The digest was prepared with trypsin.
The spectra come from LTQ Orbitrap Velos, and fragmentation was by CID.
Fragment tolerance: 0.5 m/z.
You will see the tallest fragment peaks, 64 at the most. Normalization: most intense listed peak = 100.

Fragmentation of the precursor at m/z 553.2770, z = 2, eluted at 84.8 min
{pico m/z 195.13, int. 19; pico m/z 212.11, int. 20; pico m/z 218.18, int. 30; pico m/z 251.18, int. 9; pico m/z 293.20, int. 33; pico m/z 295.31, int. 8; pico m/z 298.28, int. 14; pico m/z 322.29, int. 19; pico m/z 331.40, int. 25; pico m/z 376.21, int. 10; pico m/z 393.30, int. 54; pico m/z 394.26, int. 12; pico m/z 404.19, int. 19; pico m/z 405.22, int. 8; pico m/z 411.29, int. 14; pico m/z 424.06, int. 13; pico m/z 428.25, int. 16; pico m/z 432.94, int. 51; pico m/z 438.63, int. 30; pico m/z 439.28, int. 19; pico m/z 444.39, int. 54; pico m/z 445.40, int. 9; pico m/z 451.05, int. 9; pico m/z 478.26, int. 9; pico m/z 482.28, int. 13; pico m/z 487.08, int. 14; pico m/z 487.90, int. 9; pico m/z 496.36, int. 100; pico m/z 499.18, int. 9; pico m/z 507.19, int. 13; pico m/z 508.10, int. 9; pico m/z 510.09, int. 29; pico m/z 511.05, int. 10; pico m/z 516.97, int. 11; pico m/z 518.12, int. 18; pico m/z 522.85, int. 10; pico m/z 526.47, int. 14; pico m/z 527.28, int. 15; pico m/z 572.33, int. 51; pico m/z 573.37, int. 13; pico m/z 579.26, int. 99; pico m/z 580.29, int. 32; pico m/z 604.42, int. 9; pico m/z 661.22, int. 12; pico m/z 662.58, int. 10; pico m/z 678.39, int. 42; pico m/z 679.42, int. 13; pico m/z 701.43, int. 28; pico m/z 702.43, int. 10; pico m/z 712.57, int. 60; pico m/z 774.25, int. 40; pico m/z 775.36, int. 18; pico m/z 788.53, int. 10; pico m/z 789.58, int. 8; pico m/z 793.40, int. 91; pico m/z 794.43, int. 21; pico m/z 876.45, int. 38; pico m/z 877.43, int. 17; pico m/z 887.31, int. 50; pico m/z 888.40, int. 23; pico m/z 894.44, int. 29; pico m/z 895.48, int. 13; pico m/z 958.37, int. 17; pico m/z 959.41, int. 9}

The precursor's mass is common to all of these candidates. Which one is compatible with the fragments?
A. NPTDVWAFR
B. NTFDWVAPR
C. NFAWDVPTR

Answer: A

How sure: 99%
Fragment assignments: 195.13 is b2-NH3+, 212.11 is b2+, 322.29 is y2+, 376.21 is y3-NH3+, 393.30 is y3+, 394.26 is y3+ isotope, 428.25 is b4+, 496.36 is y8++, 527.28 is b5+, 579.26 is y4+, 580.29 is y4+ isotope, 678.39 is y5+, 679.42 is y5+ isotope, 793.40 is y6+, 794.43 is y6+ isotope, 894.44 is y7+, 895.48 is y7+ isotope